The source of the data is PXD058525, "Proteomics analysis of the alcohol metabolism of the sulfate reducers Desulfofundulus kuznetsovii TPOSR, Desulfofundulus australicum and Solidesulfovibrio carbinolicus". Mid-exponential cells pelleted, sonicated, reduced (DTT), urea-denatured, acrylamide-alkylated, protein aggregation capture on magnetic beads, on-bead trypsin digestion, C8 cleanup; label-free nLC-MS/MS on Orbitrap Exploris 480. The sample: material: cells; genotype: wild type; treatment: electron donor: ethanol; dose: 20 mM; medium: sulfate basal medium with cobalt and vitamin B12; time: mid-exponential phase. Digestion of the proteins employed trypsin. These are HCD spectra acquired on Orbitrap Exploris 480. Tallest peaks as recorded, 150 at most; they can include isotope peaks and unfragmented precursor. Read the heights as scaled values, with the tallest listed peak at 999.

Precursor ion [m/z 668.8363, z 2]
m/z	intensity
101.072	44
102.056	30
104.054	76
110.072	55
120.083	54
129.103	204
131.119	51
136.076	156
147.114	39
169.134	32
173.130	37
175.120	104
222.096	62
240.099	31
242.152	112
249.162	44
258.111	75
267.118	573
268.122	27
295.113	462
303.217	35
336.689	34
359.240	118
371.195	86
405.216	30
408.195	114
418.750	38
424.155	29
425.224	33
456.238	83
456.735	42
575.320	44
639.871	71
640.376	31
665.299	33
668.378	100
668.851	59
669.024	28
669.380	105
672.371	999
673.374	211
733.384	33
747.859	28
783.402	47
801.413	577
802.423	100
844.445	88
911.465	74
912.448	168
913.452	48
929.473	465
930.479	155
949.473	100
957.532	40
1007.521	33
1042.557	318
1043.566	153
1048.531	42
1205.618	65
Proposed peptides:
- MYLQEPTDALR	99%
Modified residues: none | Elemental formula: C58H93N15O19S | Monoisotopic mass: 1335.6493 Da | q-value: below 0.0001 | Source protein: Uncharacterized protein (C3Y92_10050, A0A4P6I1A3) | Position in protein: 179-189 | Neutral mass: 1335.658 Da
Fragment matches: 175.120 = y1 | 359.240 = y3 | 575.320 = y5 | 672.371 = y6 | 336.689 = y6++ | 801.413 = y7 | 929.473 = y8 | 1042.557 = y9 | 1205.618 = y10 | 295.113 = b2 | 408.195 = b3 | 665.299 = b5 | 783.402 = y7-H2O | 911.465 = y8-H2O | 912.448 = y8-NH3 | 456.238 = y8-H2O++ | 267.118 = a2 | 240.099 = QE-H2O internal | 242.152 = LQ internal | 258.111 = QE internal | 371.195 = LQE internal | 405.216 = YLQ internal | 101.072 = imm. Q | 102.056 = imm. E | 104.054 = imm. M | 136.076 = imm. Y | 268.122 = a2 isotope | 673.374 = y6 isotope | 802.423 = y7 isotope | 913.452 = y8-NH3 isotope | 930.479 = y8 isotope | 1043.566 = y9 isotope